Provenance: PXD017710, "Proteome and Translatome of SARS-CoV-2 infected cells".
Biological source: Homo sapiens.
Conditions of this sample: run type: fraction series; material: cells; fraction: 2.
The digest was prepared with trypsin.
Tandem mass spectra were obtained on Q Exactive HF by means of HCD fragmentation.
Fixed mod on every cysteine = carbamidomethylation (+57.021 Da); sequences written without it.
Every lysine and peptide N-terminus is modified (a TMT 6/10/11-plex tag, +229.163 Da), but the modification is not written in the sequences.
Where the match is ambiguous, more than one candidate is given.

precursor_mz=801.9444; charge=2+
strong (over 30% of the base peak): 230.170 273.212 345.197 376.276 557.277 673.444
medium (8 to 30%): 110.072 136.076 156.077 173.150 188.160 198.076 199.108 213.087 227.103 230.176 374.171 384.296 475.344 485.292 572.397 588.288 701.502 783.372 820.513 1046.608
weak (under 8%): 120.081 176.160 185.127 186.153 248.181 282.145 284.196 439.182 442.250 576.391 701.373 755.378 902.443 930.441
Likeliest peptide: DPDPEFPTVK
Match confidence: 0.99
Mass error: +2.2 ppm
Share of listed intensity explained: 73%
Observed mass: 1601.874 Da
Residues whose order the peaks leave open: P4-E5
Ions assigned:
m/z 120.081: Imm-F
m/z 199.108: int(PT)
m/z 213.087: int(PD)
m/z 227.103: int(PE)
m/z 230.170: whole tag
m/z 345.197: b1
m/z 374.171: int(PEF)
m/z 376.276: y1
m/z 439.182: int(PDPE)
m/z 442.250: b2
m/z 475.344: y2
m/z 557.277: b3
m/z 576.391: y3
m/z 673.444: y4
m/z 755.378: a5
m/z 783.372: b5
m/z 820.513: y5
m/z 902.443: a6
m/z 930.441: b6
m/z 1046.608: y7